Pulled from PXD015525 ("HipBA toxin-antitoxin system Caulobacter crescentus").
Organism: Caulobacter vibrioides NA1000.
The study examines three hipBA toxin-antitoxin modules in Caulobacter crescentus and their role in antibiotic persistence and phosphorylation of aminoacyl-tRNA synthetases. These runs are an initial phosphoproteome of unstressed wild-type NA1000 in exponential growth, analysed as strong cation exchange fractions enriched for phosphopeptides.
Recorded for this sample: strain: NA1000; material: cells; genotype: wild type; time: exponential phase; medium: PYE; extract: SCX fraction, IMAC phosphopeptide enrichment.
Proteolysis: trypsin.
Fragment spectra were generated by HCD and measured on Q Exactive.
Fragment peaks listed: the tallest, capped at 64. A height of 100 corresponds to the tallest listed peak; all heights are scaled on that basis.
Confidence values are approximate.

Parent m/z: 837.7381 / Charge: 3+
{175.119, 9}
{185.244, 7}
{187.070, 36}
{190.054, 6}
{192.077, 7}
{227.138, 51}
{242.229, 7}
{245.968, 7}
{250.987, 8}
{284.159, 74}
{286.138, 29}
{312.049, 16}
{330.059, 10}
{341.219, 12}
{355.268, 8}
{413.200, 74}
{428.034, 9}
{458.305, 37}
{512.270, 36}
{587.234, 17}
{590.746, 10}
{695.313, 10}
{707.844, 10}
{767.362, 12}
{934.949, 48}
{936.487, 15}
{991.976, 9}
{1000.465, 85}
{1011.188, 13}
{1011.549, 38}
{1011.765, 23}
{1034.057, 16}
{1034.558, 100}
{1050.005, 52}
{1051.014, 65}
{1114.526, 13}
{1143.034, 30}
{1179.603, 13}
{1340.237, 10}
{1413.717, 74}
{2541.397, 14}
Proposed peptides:
1. [Formyl]-VVGEVMGNFHPHGDASIYDALVR 0.40
Neutral mass: 2510.192 Da
Assignments:
{175.119, 9} "y1"
{185.244, 7} "?"
{187.070, 36} "internal GE"
{190.054, 6} "?"
{192.077, 7} "?"
{227.138, 51} "b2"
{242.229, 7} "?"
{245.968, 7} "?"
{250.987, 8} "?"
{284.159, 74} "b3"
{286.138, 29} "internal VGE"
{312.049, 16} "?"
{330.059, 10} "?"
{341.219, 12} "?"
{355.268, 8} "?"
{413.200, 74} "b4"
{428.034, 9} "?"
{458.305, 37} "y4"
{512.270, 36} "b5"
{587.234, 17} "?"
{590.746, 10} "?"
{695.313, 10} "b13 2+"
{707.844, 10} "?"
{767.362, 12} "y14-NH3 2+"
{934.949, 48} "y17 2+"
{936.487, 15} "?"
{991.976, 9} "?"
{1000.465, 85} "y18 2+"
{1011.188, 13} "?"
{1011.549, 38} "?"
{1011.765, 23} "?"
{1034.057, 16} "?"
{1034.558, 100} "?"
{1050.005, 52} "y19 2+"
{1051.014, 65} "?"
{1114.526, 13} "y20 2+"
{1143.034, 30} "y21 2+"
{1179.603, 13} "y11"
{1340.237, 10} "?"
{1413.717, 74} "y13"
{2541.397, 14} "?"